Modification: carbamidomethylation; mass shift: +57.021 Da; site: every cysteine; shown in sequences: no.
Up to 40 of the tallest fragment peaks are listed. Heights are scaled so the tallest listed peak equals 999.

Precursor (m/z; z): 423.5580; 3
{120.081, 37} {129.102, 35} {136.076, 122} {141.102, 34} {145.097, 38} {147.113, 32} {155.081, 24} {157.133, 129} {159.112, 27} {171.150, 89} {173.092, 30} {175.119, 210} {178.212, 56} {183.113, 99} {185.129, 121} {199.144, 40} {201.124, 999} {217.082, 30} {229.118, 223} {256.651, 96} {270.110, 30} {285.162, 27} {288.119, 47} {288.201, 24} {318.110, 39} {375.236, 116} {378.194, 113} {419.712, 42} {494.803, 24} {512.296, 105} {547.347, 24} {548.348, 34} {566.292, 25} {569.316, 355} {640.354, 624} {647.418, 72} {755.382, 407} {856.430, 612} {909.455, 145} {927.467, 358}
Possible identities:
  DLLATDAGHSLR | confident, 99%
Formula: C53H89N17O19
Monoisotopic mass: 1267.6521 Da
Precursor error: +0.1 ppm
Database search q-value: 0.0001
Protein match: Kinesin-like protein Klp98A (LOC113504789, A0A7E5WQL2)
Residues: 158-169
Observed mass: 1267.652 Da
Residues whose order the peaks leave open: D1-L2
Peaks accounted for: int(AT-CO) = 145.097, int(AT-H2O) = 155.081, int(LA-CO) = 157.133, int(AT) = 173.092, y1+ = 175.119, int(LA) = 185.129, a2+ = 201.124, int(TD) = 217.082, b2+ = 229.118, y4++ = 256.651, int(ATD-H2O) = 270.110, y5++ = 285.162, int(ATD) = 288.119, y2+ = 288.201, y3+ = 375.236, y7++ = 378.194, y8-H2O++ = 419.712, y4+ = 512.296, y5+ = 569.316, y6+ = 640.354, y7+ = 755.382, y8+ = 856.430, y9-H2O+ = 909.455, y9+ = 927.467

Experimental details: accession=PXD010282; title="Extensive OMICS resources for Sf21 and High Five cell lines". Organisms in this study: Spodoptera frugiperda and Trichoplusia ni. Conditions of this sample: strain: High Five; material: cells; extract: tryptic peptides, high pH reversed-phase prefractionated; method: MaxQuant Andromeda peak list, HCD FTMS. Peptides were produced with trypsin as the protease. Charge deconvolution was applied to those fragments whose charge was readable.